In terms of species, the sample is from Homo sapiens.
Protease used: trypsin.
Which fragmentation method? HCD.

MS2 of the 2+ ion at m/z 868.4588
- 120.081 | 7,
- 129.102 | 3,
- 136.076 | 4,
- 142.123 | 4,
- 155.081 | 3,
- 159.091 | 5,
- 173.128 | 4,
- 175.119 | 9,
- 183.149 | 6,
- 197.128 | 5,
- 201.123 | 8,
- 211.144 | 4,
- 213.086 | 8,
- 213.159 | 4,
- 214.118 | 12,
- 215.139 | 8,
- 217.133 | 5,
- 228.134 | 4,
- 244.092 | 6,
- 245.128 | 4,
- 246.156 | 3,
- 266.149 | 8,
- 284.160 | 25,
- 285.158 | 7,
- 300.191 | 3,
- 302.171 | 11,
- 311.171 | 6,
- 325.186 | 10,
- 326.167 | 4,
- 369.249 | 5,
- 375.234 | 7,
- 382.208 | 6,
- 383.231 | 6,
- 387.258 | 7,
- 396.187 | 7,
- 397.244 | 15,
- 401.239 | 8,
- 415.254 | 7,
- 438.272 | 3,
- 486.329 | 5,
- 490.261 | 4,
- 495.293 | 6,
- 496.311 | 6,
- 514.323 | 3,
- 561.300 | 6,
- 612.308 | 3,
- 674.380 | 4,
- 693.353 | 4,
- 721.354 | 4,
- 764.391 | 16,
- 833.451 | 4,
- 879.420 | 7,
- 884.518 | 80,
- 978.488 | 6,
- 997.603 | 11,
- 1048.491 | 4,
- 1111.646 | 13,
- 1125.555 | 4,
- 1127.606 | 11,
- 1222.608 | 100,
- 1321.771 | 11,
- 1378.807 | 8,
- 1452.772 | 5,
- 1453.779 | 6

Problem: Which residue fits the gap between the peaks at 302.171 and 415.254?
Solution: The peaks are 113.083 apart, matching leucine or isoleucine (L/I) with residue mass 113.084.

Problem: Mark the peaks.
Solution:
175.12  y1
693.35  y5
764.39  y6
879.42  y7
978.49  y8
1125.56  y9
1222.61  y10
215.14  b2
302.17  b3
415.25  b4
514.32  b5
197.13  b2-H2O
284.16  b3-H2O
397.24  b4-H2O
496.31  b5-H2O
387.26  a4
486.33  a5
300.19  int SLV
401.24  int TSLV
120.08  Imm-F

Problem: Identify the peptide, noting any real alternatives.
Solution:
1) LTSLVPFVDAFQ(deam)LER (prob. 0.90)
Probably mixed in: EGGLGPLNIPLLADVTR (2+), giving b3 244.09, y3 375.23, y4 490.26, y5 561.30, y6 674.38, y8 884.52, y9 997.60, y10 1111.65, y13 1378.81